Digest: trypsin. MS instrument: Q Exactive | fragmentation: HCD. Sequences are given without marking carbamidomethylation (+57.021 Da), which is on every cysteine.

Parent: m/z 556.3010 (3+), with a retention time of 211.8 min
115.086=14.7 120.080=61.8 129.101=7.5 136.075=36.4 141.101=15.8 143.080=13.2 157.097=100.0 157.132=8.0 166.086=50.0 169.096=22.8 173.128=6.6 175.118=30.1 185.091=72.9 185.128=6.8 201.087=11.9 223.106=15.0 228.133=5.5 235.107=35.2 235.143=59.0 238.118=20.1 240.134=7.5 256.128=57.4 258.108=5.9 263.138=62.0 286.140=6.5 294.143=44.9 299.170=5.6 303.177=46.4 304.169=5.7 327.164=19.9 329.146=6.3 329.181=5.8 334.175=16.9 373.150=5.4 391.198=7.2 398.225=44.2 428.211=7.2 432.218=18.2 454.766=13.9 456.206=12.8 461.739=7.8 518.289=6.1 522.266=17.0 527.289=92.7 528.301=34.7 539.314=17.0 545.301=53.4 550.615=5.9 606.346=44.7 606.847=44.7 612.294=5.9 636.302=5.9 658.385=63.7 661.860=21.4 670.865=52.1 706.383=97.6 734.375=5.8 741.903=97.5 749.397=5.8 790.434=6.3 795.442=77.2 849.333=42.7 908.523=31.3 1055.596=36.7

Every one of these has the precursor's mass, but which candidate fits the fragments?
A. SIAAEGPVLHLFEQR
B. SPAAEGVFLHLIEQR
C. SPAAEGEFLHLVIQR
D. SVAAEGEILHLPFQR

Which one? B, SPAAEGVFLHLIEQR.

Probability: 99%
Peak assignments: 157.097 a2 | 706.383 y12++ | 741.903 y13++ | 527.289 y4-H2O | 795.442 y6 | 185.091 b2 | 658.385 y5 | 120.080 imm F | 256.128 b3 | 545.301 y4 | 670.865 y11++ | 303.177 y2 | 606.847 y10++ isotope | 606.346 y10++ | 398.225 y6++ | 1055.596 y8 | 528.301 y8++ | 908.523 y7 | 175.118 y1 | 169.096 int PA | 661.860 y11-H2O++ | 238.118 b3-H2O | 327.164 b4 | 432.218 y3 | 141.101 int PA-CO | 115.086 int AA-CO | 454.766 y7++ | 143.080 int AA | 456.206 b5 | 201.087 int AE | 240.134 int PAA | 428.211 a5 | 286.140 int EGV | 329.146 int AAEG | 790.434 y14++ | 612.294 b7 | 258.108 int EQ | 299.170 a4 | 228.133 a3